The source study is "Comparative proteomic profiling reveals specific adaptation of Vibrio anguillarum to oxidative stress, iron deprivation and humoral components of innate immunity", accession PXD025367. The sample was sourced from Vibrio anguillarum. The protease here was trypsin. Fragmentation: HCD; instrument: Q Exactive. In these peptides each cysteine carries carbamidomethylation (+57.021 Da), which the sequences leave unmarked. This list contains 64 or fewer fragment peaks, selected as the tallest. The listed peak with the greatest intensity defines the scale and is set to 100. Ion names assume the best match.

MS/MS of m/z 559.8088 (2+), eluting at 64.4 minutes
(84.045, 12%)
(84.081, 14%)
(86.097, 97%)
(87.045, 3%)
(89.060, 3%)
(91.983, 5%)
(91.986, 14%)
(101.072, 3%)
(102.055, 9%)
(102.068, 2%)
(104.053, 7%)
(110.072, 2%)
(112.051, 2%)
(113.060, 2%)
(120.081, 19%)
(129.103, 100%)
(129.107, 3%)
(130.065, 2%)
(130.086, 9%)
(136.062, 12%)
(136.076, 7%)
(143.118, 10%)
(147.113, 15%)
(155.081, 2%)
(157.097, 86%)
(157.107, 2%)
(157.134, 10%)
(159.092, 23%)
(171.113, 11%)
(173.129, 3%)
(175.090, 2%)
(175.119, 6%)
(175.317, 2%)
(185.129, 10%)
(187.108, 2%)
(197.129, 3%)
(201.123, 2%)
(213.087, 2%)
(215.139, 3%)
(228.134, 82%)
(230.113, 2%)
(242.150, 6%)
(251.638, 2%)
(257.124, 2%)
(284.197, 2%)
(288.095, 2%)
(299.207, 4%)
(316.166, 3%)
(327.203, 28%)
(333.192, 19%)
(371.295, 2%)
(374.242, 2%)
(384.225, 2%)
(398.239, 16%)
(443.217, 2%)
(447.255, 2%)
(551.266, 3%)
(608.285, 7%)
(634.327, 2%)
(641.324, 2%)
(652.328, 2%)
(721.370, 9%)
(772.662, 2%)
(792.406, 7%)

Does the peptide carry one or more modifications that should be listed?
Yes, report carbamylation on the N-terminus.

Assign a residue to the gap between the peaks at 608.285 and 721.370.
Taking the difference yields 113.085, in agreement with leucine or isoleucine (L/I), residue mass 113.084.

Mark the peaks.
* 147.113 = y1
* 333.192 = y2
* 551.266 = y4
* 608.285 = y5
* 721.370 = y6
* 792.406 = y7
* 157.097 = b1
* 228.134 = b2
* 327.203 = b3
* 398.239 = b4
* 130.086 = y1-17
* 316.166 = y2-17
* 129.103 = a1
* 299.207 = a3
* 143.118 = internal-AV-28
* 157.134 = internal-AL-28
* 171.113 = internal-AV
* 185.129 = internal-AL
* 242.150 = internal-AVA
* 284.197 = internal-VAL
* 84.081 = imm K-17
* 86.097 = imm L/I
* 104.053 = imm M
* 159.092 = imm W

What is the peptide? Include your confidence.
[+43.0058]-IAVALGSMWK, probable